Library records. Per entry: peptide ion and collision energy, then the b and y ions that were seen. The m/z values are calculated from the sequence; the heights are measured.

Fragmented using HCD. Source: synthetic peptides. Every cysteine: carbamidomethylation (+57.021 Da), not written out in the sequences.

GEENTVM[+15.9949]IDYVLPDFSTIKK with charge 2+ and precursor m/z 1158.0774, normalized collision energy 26
(275.208, 7) y2;
(531.205, 6) b5;
(576.372, 5) y5;
(630.273, 10) b6;
(723.440, 15) y6;
(843.445, 5) y14²⁺;
(890.392, 13) b8;
(935.520, 100) y8;
(943.503, 6) y16²⁺;
(1000.524, 11) y17²⁺;
(1005.419, 6) b9;
(1048.604, 51) y9;
(1065.045, 5) y18²⁺;
(1147.672, 16) y10;
(1168.483, 5) b10;
(1267.551, 11) b11;
(1310.735, 18) y11;
(1380.635, 13) b12;
(1425.762, 29) y12;
(1538.846, 12) y13;
(1685.882, 13) y14

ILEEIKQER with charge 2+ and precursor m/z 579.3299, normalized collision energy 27
(175.119, 10) y1;
(227.175, 44) b2;
(304.162, 5) y2;
(337.203, 3) y5²⁺;
(356.218, 12) b3;
(401.725, 8) y6²⁺;
(432.220, 20) y3;
(466.246, 74) y7²⁺;
(485.261, 21) b4;
(522.788, 100) y8²⁺;
(560.315, 39) y4;
(598.345, 6) b5;
(673.399, 25) y5;
(802.442, 28) y6;
(854.498, 2) b7;
(931.484, 68) y7;
(983.541, 3) b8;
(1044.568, 8) y8

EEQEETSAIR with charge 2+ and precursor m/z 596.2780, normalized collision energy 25
(175.119, 31) y1;
(259.092, 23) b2;
(288.203, 21) y2;
(359.240, 26) y3;
(387.151, 17) b3;
(403.206, 1) y7²⁺;
(446.272, 58) y4;
(467.235, 44) y8²⁺;
(516.194, 5) b4;
(531.757, 5) y9²⁺;
(547.320, 100) y5;
(645.236, 5) b5;
(676.362, 83) y6;
(746.284, 2) b6;
(805.405, 78) y7;
(833.316, 1) b7;
(904.353, 1) b8;
(933.464, 35) y8;
(1017.437, 2) b9

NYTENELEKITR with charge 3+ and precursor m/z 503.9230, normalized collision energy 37
(175.119, 54) y1;
(259.176, 12) y4²⁺;
(276.167, 70) y2;
(278.114, 17) b2;
(323.698, 5) y5²⁺;
(379.161, 3) b3;
(380.240, 20) y6²⁺;
(389.251, 100) y3;
(444.761, 15) y7²⁺;
(501.783, 54) y8²⁺;
(517.346, 100) y4;
(566.304, 36) y9²⁺;
(616.828, 31) y10²⁺;
(646.388, 98) y5;
(698.359, 1) y11²⁺;
(759.472, 64) y6;
(888.515, 28) y7;
(1002.558, 51) y8;
(1131.600, 9) y9;
(1232.648, 1) y10

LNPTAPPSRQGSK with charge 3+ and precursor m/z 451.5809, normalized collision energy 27
(147.113, 1) y1;
(228.134, 21) b2;
(380.209, 2) y7²⁺;
(428.735, 31) y8²⁺;
(464.254, 17) y9²⁺;
(514.778, 10) y10²⁺;
(563.304, 100) y11²⁺;
(759.411, 6) y7;
(856.464, 19) y8;
(927.501, 5) y9;
(1028.548, 2) y10

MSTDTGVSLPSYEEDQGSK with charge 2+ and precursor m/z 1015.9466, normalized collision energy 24
(147.113, 1) y1;
(219.080, 2) b2;
(291.166, 3) y3;
(419.225, 4) y4;
(435.154, 5) b4;
(534.252, 2) y5;
(536.202, 4) b5;
(593.224, 4) b6;
(663.294, 4) y6;
(692.292, 11) b7;
(779.324, 6) b8;
(792.337, 5) y7;
(856.386, 5) y16²⁺;
(892.408, 8) b9;
(955.400, 3) y8;
(1042.432, 4) y9;
(1139.485, 100) y10;
(1252.569, 14) y11;
(1339.601, 45) y12;
(1438.670, 4) y13;
(1495.691, 10) y14;
(1596.739, 4) y15

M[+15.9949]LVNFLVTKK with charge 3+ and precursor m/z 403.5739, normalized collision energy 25
(147.113, 5) y1;
(188.631, 2) y3²⁺;
(238.166, 14) y4²⁺;
(261.127, 7) b2;
(275.208, 9) y2;
(294.708, 5) y5²⁺;
(360.195, 7) b3;
(368.242, 4) y6²⁺;
(376.255, 37) y3;
(425.263, 12) y7²⁺;
(474.238, 16) b4;
(474.797, 26) y8²⁺;
(475.324, 100) y4;
(531.340, 7) y9²⁺;
(588.408, 14) y5;
(621.307, 37) b5;
(734.391, 2) b6;
(735.476, 5) y6;
(849.519, 4) y7

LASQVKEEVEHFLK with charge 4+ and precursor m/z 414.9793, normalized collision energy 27
(147.113, 16) y1;
(185.128, 17) b2;
(260.197, 7) y2;
(272.666, 10) y4²⁺;
(337.187, 4) y5²⁺;
(386.721, 7) y6²⁺;
(400.219, 1) b4;
(407.265, 12) y3;
(451.243, 3) y7²⁺;
(462.586, 4) y11³⁺;
(491.596, 89) y12³⁺;
(504.268, 3) b13³⁺;
(515.275, 100) y13³⁺;
(515.764, 3) y8²⁺;
(544.324, 17) y4;
(579.811, 29) y9²⁺;
(625.822, 2) b11²⁺;
(629.346, 42) y10²⁺;
(673.367, 22) y5;
(693.375, 20) y11²⁺;
(699.357, 4) b12²⁺;
(736.891, 33) y12²⁺;
(772.409, 12) y13²⁺;
(885.468, 2) b8;
(901.478, 7) y7;
(1030.520, 13) y8;
(1158.615, 4) y9;
(1257.684, 1) y10

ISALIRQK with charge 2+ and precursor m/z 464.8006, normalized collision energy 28
(147.113, 43) y1;
(201.123, 43) b2;
(272.160, 12) b3;
(275.171, 4) y2;
(329.224, 7) y5²⁺;
(364.742, 36) y6²⁺;
(385.245, 7) b4;
(408.259, 90) y7²⁺;
(431.272, 19) y3;
(544.357, 39) y4;
(654.430, 4) b6;
(657.441, 33) y5;
(728.478, 86) y6;
(782.488, 12) b7;
(815.510, 100) y7

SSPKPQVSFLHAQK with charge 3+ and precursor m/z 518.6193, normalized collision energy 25
(147.113, 4) y1;
(175.071, 33) b2;
(242.137, 3) y4²⁺;
(275.171, 2) y2;
(298.679, 3) y5²⁺;
(313.169, 1) b6²⁺;
(346.208, 5) y3;
(362.703, 3) b7²⁺;
(372.214, 3) y6²⁺;
(406.219, 3) b8²⁺;
(415.730, 9) y7²⁺;
(465.264, 2) y8²⁺;
(483.267, 11) y4;
(577.819, 44) y10²⁺;
(596.352, 9) y5;
(604.825, 3) b11²⁺;
(625.330, 8) b6;
(640.343, 2) b12²⁺;
(641.867, 5) y11²⁺;
(690.393, 100) y12²⁺;
(704.373, 5) b13²⁺;
(724.399, 4) b7;
(733.909, 4) y13²⁺;
(743.420, 10) y6;
(811.431, 2) b8;
(830.452, 11) y7;
(929.520, 3) y8;
(958.499, 2) b9;
(1154.632, 7) y10

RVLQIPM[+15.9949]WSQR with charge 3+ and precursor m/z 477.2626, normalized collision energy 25
(175.119, 2) y1;
(249.163, 13) b4²⁺;
(256.177, 1) b2;
(303.178, 1) y2;
(305.705, 2) b5²⁺;
(354.232, 3) b6²⁺;
(369.261, 8) b3;
(390.210, 8) y3;
(410.692, 100) y6²⁺;
(467.234, 2) y7²⁺;
(497.319, 69) b4;
(576.289, 24) y4;
(610.404, 58) b5;
(723.324, 10) y5;
(820.377, 50) y6;
(854.492, 3) b7

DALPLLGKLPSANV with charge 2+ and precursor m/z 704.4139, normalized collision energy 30
(118.086, 5) y1;
(187.071, 42) b2;
(232.129, 19) y2;
(300.155, 25) b3;
(303.166, 5) y3;
(390.198, 4) y4;
(397.208, 18) b4;
(487.251, 58) y5;
(554.840, 100) y11²⁺;
(600.335, 12) y6;
(611.382, 8) y12²⁺;
(623.376, 9) b6;
(728.430, 8) y7;
(785.452, 75) y8;
(898.536, 70) y9;
(921.577, 13) b9;
(1011.620, 16) y10;
(1108.672, 59) y11;
(1176.699, 4) b12

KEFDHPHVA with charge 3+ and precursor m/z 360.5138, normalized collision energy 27
(189.123, 48) y2;
(212.121, 7) y4²⁺;
(258.145, 5) b2;
(280.651, 18) y5²⁺;
(326.182, 26) y3;
(329.153, 11) b5²⁺;
(338.164, 6) y6²⁺;
(377.680, 1) b6²⁺;
(405.213, 8) b3;
(411.698, 20) y7²⁺;
(423.235, 92) y4;
(446.209, 100) b7²⁺;
(476.220, 32) y8²⁺;
(495.743, 6) b8²⁺;
(520.240, 34) b4;
(560.294, 3) y5;
(657.299, 35) b5;
(675.321, 9) y6;
(754.352, 8) b6;
(822.389, 2) y7;
(891.411, 2) b7